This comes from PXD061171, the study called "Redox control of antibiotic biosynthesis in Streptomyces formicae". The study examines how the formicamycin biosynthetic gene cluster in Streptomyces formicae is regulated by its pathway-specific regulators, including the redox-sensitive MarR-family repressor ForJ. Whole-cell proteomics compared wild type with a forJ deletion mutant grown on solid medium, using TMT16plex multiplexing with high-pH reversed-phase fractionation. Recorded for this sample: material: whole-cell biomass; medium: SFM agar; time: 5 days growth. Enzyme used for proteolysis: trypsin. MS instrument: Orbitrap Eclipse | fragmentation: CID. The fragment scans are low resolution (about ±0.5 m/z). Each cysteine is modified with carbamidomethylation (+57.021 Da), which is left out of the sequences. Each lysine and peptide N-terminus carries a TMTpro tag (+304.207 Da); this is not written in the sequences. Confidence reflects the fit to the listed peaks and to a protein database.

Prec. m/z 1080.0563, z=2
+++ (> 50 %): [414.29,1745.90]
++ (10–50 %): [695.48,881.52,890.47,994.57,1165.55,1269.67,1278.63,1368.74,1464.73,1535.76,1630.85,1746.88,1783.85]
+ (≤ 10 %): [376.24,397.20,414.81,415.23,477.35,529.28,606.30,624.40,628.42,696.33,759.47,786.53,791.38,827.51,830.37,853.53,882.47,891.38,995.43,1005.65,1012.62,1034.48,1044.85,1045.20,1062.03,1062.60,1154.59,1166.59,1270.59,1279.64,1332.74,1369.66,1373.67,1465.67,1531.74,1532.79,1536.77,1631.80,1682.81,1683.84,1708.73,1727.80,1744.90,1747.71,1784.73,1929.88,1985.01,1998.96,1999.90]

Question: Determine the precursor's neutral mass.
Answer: 2158.098 Da, the result of (m/z minus 1.00728) times 2.

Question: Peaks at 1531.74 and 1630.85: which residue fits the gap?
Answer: Measured gap 99.11 versus residue mass 99.07: a match to valine (V).

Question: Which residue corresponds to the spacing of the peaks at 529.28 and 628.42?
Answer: Delta = 99.14; match: valine (V) (residue mass 99.07).

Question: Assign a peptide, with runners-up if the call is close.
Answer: ATFAWLCDVYVDPAAR
Match confidence: probable

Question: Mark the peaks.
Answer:
* 376.24 = b1
* 397.20 = y4-NH3
* 414.29 = y4
* 477.35 = b2
* 529.28 = y5
* 606.30 = b3-H2O
* 624.40 = b3
* 628.42 = y6
* 695.48 = b4
* 696.33 = b4+i
* 759.47 = y13-H2O(2+)
* 791.38 = y7
* 853.53 = a5
* 881.52 = b5
* 882.47 = b5+i
* 890.47 = y8
* 891.38 = y8+i
* 994.57 = b6
* 995.43 = b6+i
* 1005.65 = y9
* 1154.59 = b7
* 1165.55 = y10
* 1166.59 = y10+i
* 1269.67 = b8
* 1270.59 = b8+i
* 1278.63 = y11
* 1279.64 = y11+i
* 1368.74 = b9
* 1369.66 = b9+i
* 1464.73 = y12
* 1465.67 = y12+i
* 1531.74 = b10
* 1532.79 = b10+i
* 1535.76 = y13
* 1536.77 = y13+i
* 1630.85 = b11
* 1631.80 = b11+i
* 1682.81 = y14
* 1683.84 = y14+i
* 1727.80 = b12-H2O
* 1745.90 = b12
* 1746.88 = b12+i
* 1783.85 = y15
* 1784.73 = y15+i
* 1985.01 = b15

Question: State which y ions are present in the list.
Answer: y4, y5, y6, y7, y8, y9, y10, y11, y12, y13, y14 and y15.